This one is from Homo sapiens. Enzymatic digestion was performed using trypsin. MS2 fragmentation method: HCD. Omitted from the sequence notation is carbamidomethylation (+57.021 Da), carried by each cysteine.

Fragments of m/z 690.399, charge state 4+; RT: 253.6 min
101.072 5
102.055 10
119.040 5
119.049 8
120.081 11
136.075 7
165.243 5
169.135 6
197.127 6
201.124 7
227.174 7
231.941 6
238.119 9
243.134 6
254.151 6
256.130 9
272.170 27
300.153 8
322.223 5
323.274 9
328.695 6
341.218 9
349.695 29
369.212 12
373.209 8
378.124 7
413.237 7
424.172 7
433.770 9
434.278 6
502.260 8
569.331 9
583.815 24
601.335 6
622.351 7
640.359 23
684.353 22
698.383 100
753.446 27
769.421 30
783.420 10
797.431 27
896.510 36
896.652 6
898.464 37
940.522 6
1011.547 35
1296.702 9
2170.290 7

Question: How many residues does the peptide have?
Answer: Length: 27 residues.

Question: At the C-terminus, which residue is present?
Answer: That is arginine (R).

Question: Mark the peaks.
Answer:
102.055	Imm-E
169.135	int VP-CO
197.127	int VP
201.124	int VT
227.174	int IL
238.119	int PSA-H2O
243.134	int EL
256.130	int PSA
272.170	y2
300.153	b3
349.695	y6^2
369.212	int PSAL
413.237	b4
502.260	y4
569.331	int PSALVT
601.335	y5
640.359	y12-NH3^2
684.353	b7
698.383	y6
769.421	y7
797.431	b8
896.510	b9
898.464	y8
1011.547	y9
1296.702	y12

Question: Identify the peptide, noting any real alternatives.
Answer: LGELVDGLVVPSALVTAILEAPVTEPR, probability 0.99

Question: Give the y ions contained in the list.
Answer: y2, y4, y5, y6, y7, y8, y9 and y12.

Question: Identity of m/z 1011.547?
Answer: The peak at m/z 1011.547 is the ion y9, which here means the last 9 residues (LEAPVTEPR), charge 1+.

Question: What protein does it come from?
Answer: Vacuolar protein sorting-associated protein 52 homolog (VPS52, Q8N1B4), residues 168 to 194.

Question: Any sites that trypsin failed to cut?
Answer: No site was missed.